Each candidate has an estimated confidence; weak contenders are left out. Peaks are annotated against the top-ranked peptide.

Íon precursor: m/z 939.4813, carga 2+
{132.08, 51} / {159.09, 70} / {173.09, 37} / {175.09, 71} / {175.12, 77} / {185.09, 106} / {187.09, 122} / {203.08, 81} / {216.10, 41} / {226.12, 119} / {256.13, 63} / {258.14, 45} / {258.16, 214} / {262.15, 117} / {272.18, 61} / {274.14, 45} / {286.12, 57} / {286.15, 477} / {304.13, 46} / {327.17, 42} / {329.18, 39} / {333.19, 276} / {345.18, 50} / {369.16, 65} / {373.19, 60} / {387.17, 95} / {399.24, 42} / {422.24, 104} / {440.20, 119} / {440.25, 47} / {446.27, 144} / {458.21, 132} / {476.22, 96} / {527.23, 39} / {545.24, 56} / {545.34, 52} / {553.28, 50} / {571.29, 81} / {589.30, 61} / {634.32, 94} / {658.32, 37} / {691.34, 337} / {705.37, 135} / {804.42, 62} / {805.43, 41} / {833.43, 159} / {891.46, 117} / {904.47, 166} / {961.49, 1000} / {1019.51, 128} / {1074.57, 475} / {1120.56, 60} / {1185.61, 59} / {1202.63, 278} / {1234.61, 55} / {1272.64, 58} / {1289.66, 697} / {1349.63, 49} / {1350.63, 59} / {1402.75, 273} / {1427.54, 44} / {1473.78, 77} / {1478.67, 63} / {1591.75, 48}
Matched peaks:
- y1, 175.12
- y2, 262.15
- y3, 333.19
- y4, 446.27
- y5, 545.34
- y6, 705.37
- y7, 833.43
- y8, 904.47
- y9, 961.49
- y10, 1074.57
- y11, 1202.63
- y12, 1289.66
- y13, 1402.75
- y14, 1473.78
- b2, 203.08
- b3, 304.13
- b5, 476.22
- b6, 589.30
- y11-NH3, 1185.61
- y12-NH3, 1272.64
- b3-H2O, 286.12
- b4-H2O, 387.17
- b5-H2O, 458.21
- b6-H2O, 571.29
- b7-H2O, 658.32
- a2, 175.09
- internal TA, 173.09
- internal SQ, 216.10
- internal TTA-H2O, 256.13
- internal TTA, 274.14
- internal LSQ, 329.18
- internal C(+57.02)VI, 373.19
Proposed sequence: AMTTALSQLGAQC(+57.02)VIASR
Certainty: 0.99
Alternative assignments: none found
Chemical formula: C77H136N24O26S2
Mass error: -1.0 ppm
Cleavages seen: 16 of 17
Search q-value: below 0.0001
Measured neutral mass: 1876.948 Da
Residues whose order the peaks leave open: A1-M2

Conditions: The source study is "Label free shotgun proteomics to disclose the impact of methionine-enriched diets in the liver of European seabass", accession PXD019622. The sample derives from Dicentrarchus labrax. Sample details: material: liver; time: 85 days of feeding. The proteins were cleaved with trypsin. Instrument = Q Exactive.